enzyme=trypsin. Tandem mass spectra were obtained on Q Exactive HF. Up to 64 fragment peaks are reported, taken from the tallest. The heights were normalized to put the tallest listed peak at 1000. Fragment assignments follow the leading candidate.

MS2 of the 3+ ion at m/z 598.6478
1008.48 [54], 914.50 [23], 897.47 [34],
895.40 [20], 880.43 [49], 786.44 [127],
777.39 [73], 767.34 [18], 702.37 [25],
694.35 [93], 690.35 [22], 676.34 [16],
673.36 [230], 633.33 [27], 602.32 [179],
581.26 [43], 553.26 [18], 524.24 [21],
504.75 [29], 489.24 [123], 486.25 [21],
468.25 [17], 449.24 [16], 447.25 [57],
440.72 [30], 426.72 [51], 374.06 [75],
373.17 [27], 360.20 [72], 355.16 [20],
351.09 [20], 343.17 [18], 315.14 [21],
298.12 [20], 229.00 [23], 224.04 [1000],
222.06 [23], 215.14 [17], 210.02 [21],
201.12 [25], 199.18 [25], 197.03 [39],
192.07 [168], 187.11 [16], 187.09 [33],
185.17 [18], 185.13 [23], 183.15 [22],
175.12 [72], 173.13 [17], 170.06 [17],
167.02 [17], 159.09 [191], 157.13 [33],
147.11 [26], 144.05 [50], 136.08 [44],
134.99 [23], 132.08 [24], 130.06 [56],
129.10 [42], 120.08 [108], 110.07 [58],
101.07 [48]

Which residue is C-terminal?
That is arginine (R).

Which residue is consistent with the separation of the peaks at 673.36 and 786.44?
Here the gap is 113.08, a match for leucine or isoleucine (L/I) with its residue mass of 113.08.

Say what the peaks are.
m/z 175.12: y1
m/z 360.20: y3
m/z 489.24: y4
m/z 602.32: y5
m/z 673.36: y6
m/z 786.44: y7
m/z 914.50: y8
m/z 201.12: b2
m/z 524.24: b5
m/z 581.26: b6
m/z 694.35: b7
m/z 880.43: b8
m/z 440.72: b8++
m/z 1008.48: b9
m/z 504.75: b9++
m/z 343.17: y3-NH3
m/z 897.47: y8-NH3
m/z 449.24: y8-NH3++
m/z 676.34: b7-H2O
m/z 173.13: a2
m/z 101.07: Imm-Q
m/z 110.07: Imm-H
m/z 159.09: Imm-W

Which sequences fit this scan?
LSGHEGLWQLAIEQGR (confidence 99%)

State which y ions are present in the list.
y1, y3, y4, y5, y6, y7 and y8.